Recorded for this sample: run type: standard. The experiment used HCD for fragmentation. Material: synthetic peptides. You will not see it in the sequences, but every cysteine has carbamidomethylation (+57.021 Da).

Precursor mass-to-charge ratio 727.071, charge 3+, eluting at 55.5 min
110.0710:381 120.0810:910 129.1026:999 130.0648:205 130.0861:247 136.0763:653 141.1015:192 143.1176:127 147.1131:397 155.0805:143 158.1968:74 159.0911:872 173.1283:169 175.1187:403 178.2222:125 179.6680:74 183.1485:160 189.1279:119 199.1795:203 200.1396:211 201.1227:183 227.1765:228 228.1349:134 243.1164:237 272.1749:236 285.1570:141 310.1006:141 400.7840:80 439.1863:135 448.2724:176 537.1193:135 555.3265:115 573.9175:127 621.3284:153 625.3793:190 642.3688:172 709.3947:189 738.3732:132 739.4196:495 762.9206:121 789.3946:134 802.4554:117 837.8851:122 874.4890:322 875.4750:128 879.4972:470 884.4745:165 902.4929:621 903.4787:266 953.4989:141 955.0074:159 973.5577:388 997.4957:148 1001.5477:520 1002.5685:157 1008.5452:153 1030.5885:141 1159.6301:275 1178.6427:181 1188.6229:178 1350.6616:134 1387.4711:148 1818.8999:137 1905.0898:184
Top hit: NLRQLNYVWIGLNFTSLK
Probability correct: 0.99
Modifications: none; Backbone bonds with an ion: 9 of 17; Observed mass: 2178.191 Da
Assignments:
120.0810: imm F
129.1026: y1-H2O
130.0861: y1-NH3
136.0763: imm Y
147.1131: y1
159.0911: imm W
173.1283: internal SL-CO
200.1396: a2
201.1227: internal SL
228.1349: b2
285.1570: internal GLN
448.2724: y4
625.3793: b5
709.3947: y6
739.4196: b6
874.4890: a7
879.4972: y8
884.4745: b7-H2O
902.4929: b7
973.5577: a8
1001.5477: b8
1008.5452: b17-NH3(2+)
1178.6427: y10